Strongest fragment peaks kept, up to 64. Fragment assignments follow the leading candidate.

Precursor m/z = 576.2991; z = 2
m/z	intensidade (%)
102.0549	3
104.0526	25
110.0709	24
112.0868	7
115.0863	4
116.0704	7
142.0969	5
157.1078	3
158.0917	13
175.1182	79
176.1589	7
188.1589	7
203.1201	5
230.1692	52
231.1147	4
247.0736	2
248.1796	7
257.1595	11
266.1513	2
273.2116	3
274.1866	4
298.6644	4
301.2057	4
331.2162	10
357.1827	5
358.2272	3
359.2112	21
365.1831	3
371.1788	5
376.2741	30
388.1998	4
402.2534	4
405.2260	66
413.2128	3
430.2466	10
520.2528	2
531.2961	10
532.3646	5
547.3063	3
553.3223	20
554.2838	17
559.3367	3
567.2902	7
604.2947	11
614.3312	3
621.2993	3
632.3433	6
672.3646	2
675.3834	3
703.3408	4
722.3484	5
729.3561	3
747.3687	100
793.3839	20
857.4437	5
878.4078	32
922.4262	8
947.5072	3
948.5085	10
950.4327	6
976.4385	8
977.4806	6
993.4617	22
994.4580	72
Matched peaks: 102.0549 (immonium E), 104.0526 (immonium M), 112.0868 (immonium R-17), 157.1078 (y1-18), 158.0917 (y1-17), 175.1182 (y1), 203.1201 (internal-MV-28), 230.1692 (intact tag), 231.1147 (internal-MV), 247.0736 (internal-DM), 257.1595 (y2-17), 274.1866 (y2), 331.2162 (a1), 359.2112 (b1), 388.1998 (y3-17), 402.2534 (a2), 405.2260 (y3), 430.2466 (b2), 520.2528 (y4), 531.2961 (b3), 567.2902 (prec-18(2+)), 614.3312 (b4-18), 621.2993 (y5), 632.3433 (b4), 722.3484 (y6), 729.3561 (b5-18), 747.3687 (b5), 793.3839 (y7), 878.4078 (b6), 977.4806 (b7)
Best hit: [TMT6plex]-EATTDMVR (firm)
Modifications: a TMT 6/10/11-plex tag on the N-terminus
Molecular formula: C44[13C]4H83N12[15N]O17S
Mass error: -1.6 ppm
Bond coverage: 7 of 7
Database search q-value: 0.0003
Source protein: 26S proteasome non-ATPase regulatory subunit 1 (NEMVEDRAFT_v1g193603, A7SUA4)
Taxon: Nematostella vectensis
Residues whose order the peaks leave open: none

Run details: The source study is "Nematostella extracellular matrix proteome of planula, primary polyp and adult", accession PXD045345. Source species: Nematostella vectensis. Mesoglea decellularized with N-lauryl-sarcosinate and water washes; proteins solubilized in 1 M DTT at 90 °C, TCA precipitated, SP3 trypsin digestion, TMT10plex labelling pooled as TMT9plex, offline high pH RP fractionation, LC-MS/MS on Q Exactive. Sample conditions: material: decellularized mesoglea (extracellular matrix). Proteolysis was carried out with trypsin. Tandem mass spectra were obtained on Q Exactive.